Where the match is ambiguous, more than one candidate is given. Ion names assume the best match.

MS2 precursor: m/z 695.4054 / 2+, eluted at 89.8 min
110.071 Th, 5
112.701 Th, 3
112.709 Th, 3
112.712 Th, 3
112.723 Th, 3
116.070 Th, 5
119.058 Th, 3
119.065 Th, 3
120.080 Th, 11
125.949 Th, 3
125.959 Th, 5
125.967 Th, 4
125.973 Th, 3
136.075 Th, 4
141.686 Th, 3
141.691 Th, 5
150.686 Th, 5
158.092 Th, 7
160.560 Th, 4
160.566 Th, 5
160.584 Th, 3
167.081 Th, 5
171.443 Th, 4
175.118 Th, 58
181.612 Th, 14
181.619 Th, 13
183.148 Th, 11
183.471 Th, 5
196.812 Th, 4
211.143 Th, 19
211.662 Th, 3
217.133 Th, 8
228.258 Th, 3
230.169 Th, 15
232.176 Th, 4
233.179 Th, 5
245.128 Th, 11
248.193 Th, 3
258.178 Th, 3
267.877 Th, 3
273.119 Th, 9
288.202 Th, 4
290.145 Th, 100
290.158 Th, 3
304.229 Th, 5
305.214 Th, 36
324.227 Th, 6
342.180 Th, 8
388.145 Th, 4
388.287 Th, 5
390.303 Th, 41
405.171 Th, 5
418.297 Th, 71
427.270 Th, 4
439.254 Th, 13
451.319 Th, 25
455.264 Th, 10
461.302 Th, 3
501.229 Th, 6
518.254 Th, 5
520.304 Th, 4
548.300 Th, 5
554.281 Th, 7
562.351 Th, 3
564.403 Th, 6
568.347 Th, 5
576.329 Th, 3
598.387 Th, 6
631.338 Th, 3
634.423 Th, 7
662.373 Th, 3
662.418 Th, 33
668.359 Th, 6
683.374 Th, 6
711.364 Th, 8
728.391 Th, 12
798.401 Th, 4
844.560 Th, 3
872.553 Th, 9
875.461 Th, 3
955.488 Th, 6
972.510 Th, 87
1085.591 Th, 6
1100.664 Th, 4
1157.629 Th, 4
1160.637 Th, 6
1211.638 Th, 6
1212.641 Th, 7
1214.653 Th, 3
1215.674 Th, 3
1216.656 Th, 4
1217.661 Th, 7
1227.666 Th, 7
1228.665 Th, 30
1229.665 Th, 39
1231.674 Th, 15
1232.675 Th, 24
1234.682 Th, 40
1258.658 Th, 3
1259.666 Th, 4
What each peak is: imm(F) (120.080), y1-NH3+ (158.092), y1+ (175.118), int(PI-CO) (183.148), int(PI) (211.143), int(PF-CO) (217.133), int(PF) (245.128), y2-NH3+ (273.119), y2+ (290.145), tag ion (305.214), int(PII) (324.227), int(PFP) (342.180), y3-NH3+ (388.145), a1+ (390.303), y3+ (405.171), b1+ (418.297), int(PIID) (439.254), int(PFPI) (455.264), y4-NH3+ (501.229), y4+ (518.254), int(PIIDD) (554.281), int(PFPII) (568.347), y5+ (631.338), a3+ (634.423), b3+ (662.418), int(PFPIID) (683.374), y6-NH3+ (711.364), y6+ (728.391), a5+ (844.560), b5+ (872.553), y7+ (875.461), y8-NH3+ (955.488), y8+ (972.510), b7+ (1100.664)
Best candidate: [TMTpro]-LPFPIIDDR (confidence 99%)
Chemical formula: C59[13C]7H105N13[15N]2O17; Monoisotopic mass: 1388.7988 Da; Matched intensity: 58%; Bond coverage: 8 of 8; Protein: Peroxiredoxin-6 (PRDX6, P30041); Position in protein: 98-106; Protein's organism: Homo sapiens; Observed mass: 1388.796 Da

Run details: The analysed material came from Homo sapiens. Sample conditions: strain: RPE1; material: cells; tmt mix: wild type and Cdh1 mutant, barasertib and untreated. Protease: trypsin. Spectra from Orbitrap Eclipse, fragmentation method HCD.